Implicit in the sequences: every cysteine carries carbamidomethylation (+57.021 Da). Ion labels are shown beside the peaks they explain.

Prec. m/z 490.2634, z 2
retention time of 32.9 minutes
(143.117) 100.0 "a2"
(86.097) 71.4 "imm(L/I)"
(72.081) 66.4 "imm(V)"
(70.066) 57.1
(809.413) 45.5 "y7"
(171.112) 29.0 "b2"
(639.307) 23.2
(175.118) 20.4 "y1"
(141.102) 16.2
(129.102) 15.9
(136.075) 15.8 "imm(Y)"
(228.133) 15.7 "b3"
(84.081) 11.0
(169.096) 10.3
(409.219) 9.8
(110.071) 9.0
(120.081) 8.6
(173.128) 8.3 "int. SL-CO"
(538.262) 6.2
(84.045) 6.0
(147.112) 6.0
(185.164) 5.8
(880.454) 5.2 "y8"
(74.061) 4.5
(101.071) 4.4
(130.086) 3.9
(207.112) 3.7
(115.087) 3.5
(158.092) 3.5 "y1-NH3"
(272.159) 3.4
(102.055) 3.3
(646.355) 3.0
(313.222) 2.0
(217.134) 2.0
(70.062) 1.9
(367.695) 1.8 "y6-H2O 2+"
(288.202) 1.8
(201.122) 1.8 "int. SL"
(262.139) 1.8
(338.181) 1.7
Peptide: VAGDYSLVR
Confidence: 95%
Mods: none
Elemental formula: C43H70N12O14
Backbone bonds with an ion: 4 of 8
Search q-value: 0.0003
Observed mass: 978.512 Da
Order taken from the database: D4-V8

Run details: Enzymatic digestion was performed using trypsin. The mass spectrometer was Q Exactive.